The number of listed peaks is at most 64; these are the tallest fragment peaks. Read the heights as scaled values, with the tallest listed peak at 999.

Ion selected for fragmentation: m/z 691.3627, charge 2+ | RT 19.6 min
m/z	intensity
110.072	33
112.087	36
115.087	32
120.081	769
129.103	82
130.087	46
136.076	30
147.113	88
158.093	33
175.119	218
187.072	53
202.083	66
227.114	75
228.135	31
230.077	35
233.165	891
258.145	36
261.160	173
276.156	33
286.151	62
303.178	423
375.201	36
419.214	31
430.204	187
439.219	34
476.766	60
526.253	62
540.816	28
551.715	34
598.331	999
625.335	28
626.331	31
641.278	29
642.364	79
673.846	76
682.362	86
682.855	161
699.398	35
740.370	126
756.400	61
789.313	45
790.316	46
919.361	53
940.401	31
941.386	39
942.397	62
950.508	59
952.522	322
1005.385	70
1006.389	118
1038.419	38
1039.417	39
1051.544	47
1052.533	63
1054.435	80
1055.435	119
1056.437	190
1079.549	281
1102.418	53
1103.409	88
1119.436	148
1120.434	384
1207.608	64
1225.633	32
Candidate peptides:
#1 GESRPVNPLEQR: 99%
Monoisotopic mass: 1380.7110 Da
Precursor mass error: -0.1 ppm
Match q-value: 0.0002
Stretches of unproven order: G1-E2, S3-R4, P5-V6
Interpreted peaks:
598.331 → y10^2+
303.178 → y2
952.522 → y8
1079.549 → b10
175.119 → y1
430.204 → b4
682.855 → precursor-17^2+
740.370 → b7
682.362 → precursor-18^2+
642.364 → y5
1207.608 → b11
286.151 → y2-17
756.400 → y6
476.766 → y8^2+
950.508 → b9
187.072 → b2
1051.544 → a10
112.087 → imm R-17
158.093 → y1-17
419.214 → b8^2+
626.331 → b6
625.335 → y5-17
Probably co-isolated: FINSEM(+15.99)DSYEK (2+, m/z 689.80): y1 147.113, b2 261.160, y2 276.156, b3 375.201, y3 439.219, y4 526.253, y5 641.278

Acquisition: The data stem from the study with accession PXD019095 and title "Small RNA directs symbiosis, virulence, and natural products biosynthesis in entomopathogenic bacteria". The sample analysed here came from Photorhabdus laumondii. The proteins were cleaved with trypsin. Instrument for these spectra: Q Exactive.